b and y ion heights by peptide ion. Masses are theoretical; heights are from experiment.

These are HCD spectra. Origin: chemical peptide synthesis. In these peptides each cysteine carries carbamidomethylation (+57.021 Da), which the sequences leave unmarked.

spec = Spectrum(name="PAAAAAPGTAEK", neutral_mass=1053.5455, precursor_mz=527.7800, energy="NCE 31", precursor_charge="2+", mz_array=np.array([147.1128, 169.0972, 240.1343, 276.1554, 301.6609, 311.1714, 347.1925, 382.2085, 448.2402, 453.2456, 505.2617, 602.3144, 607.3198, 673.3515, 744.3887, 815.4258, 886.4629, 957.5000]), intensity_array=np.array([93, 100, 65, 33, 8, 40, 17, 37, 14, 24, 11, 89, 3, 37, 54, 34, 34, 44]), ion=["y(1)", "b(2)", "b(3)", "y(2)", "y(6) 2+", "b(4)", "y(3)", "b(5)", "y(4)", "b(6)", "y(5)", "y(6)", "b(8)", "y(7)", "y(8)", "y(9)", "y(10)", "y(11)"])

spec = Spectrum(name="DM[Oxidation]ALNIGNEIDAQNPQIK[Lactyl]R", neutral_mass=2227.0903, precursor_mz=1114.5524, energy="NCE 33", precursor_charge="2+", mz_array=np.array([175.1190, 263.0696, 334.1067, 375.2350, 447.1908, 488.3191, 561.2337, 616.3777, 674.3178, 713.4304, 827.4734, 955.5320, 974.4247, 1026.5691, 1141.5961, 1254.6801, 1383.7227, 1497.7656, 1554.7871, 1667.8711, 1781.9141]), intensity_array=np.array([22, 71, 100, 32, 23, 13, 21, 5, 23, 87, 40, 17, 5, 59, 58, 30, 18, 17, 95, 23, 18]), ion=["y(1)", "b(2)", "b(3)", "y(2)", "b(4)", "y(3)", "b(5)", "y(4)", "b(6)", "y(5)", "y(6)", "y(7)", "b(9)", "y(8)", "y(9)", "y(10)", "y(11)", "y(12)", "y(13)", "y(14)", "y(15)"])

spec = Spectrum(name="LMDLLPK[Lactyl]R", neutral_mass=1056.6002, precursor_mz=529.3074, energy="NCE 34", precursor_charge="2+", mz_array=np.array([175.1190, 245.1318, 360.1588, 375.2350, 472.2878, 473.2428, 585.3719, 586.3269, 698.4559, 813.4828, 944.5234]), intensity_array=np.array([17, 11, 41, 2, 76, 6, 33, 1, 38, 100, 21]), ion=["y(1)", "b(2)", "b(3)", "y(2)", "y(3)", "b(4)", "y(4)", "b(5)", "y(5)", "y(6)", "y(7)"])

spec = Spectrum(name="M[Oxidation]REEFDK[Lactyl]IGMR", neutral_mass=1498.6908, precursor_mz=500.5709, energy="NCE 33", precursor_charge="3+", mz_array=np.array([175.1190, 217.0968, 238.6361, 281.6181, 306.1594, 338.6942, 363.1809, 433.1864, 476.2650, 562.2290, 676.3810, 709.2974, 791.4080, 824.3243, 1024.4404]), intensity_array=np.array([40, 2, 3, 2, 4, 2, 100, 3, 57, 21, 18, 7, 11, 24, 12]), ion=["y(1)", "b(3) 2+", "y(4) 2+", "b(4) 2+", "y(2)", "y(5) 2+", "y(3)", "b(3)", "y(4)", "b(4)", "y(5)", "b(5)", "y(6)", "b(6)", "b(7)"])

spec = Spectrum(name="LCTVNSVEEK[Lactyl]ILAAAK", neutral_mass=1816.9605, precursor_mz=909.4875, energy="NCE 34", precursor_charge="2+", mz_array=np.array([147.1128, 218.1499, 289.1870, 360.2242, 473.3082, 586.3923, 786.5084, 915.5510, 1044.5935, 1143.6620, 1230.6940, 1344.7369, 1443.8053, 1544.8530]), intensity_array=np.array([68, 44, 60, 75, 86, 34, 25, 31, 84, 43, 58, 100, 16, 29]), ion=["y(1)", "y(2)", "y(3)", "y(4)", "y(5)", "y(6)", "y(7)", "y(8)", "y(9)", "y(10)", "y(11)", "y(12)", "y(13)", "y(14)"])

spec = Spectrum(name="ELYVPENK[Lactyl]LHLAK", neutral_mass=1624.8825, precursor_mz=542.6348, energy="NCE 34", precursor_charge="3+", mz_array=np.array([147.1128, 218.1499, 243.1339, 331.2340, 406.1973, 448.2716, 468.2929, 512.7929, 561.3193, 581.3770, 610.8535, 692.3852, 781.4930, 895.5359, 1024.5786, 1121.6313]), intensity_array=np.array([20, 21, 17, 12, 5, 2, 17, 3, 100, 9, 5, 3, 5, 25, 20, 19]), ion=["y(1)", "y(2)", "b(2)", "y(3)", "b(3)", "y(7) 2+", "y(4)", "y(8) 2+", "y(9) 2+", "y(5)", "y(10) 2+", "y(11) 2+", "y(6)", "y(7)", "y(8)", "y(9)"])

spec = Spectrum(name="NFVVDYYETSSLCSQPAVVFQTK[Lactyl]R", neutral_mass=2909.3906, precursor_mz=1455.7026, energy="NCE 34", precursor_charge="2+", mz_array=np.array([175.1190, 262.1186, 361.1870, 375.2350, 460.2554, 476.2827, 575.2824, 604.3413, 738.3457, 751.4097, 850.4781, 901.4091, 949.5466, 1117.6365, 1245.6949, 1332.7271]), intensity_array=np.array([20, 54, 85, 15, 8, 15, 9, 9, 10, 48, 53, 7, 15, 100, 12, 24]), ion=["y(1)", "b(2)", "b(3)", "y(2)", "b(4)", "y(3)", "b(5)", "y(4)", "b(6)", "y(5)", "y(6)", "b(7)", "y(7)", "y(9)", "y(10)", "y(11)"])

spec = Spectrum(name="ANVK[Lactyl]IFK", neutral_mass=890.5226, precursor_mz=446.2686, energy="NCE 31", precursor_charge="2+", mz_array=np.array([147.1128, 186.0873, 285.1557, 294.1812, 304.1943, 353.7285, 407.2653, 410.7500, 485.2718, 598.3559, 607.3813, 706.4498, 745.4243, 820.4927]), intensity_array=np.array([56, 100, 23, 66, 3, 9, 43, 3, 10, 6, 69, 72, 1, 20]), ion=["y(1)", "b(2)", "b(3)", "y(2)", "y(4) 2+", "y(5) 2+", "y(3)", "y(6) 2+", "b(4)", "b(5)", "y(4)", "y(5)", "b(6)", "y(6)"])

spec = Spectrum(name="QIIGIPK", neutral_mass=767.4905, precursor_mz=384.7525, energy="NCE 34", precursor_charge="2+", mz_array=np.array([147.1128, 242.1499, 244.1656, 264.1812, 357.2496, 412.2554, 414.2711, 527.3552]), intensity_array=np.array([12, 1, 100, 1, 4, 1, 29, 12]), ion=["y(1)", "b(2)", "y(2)", "y(5) 2+", "y(3)", "b(4)", "y(4)", "y(5)"])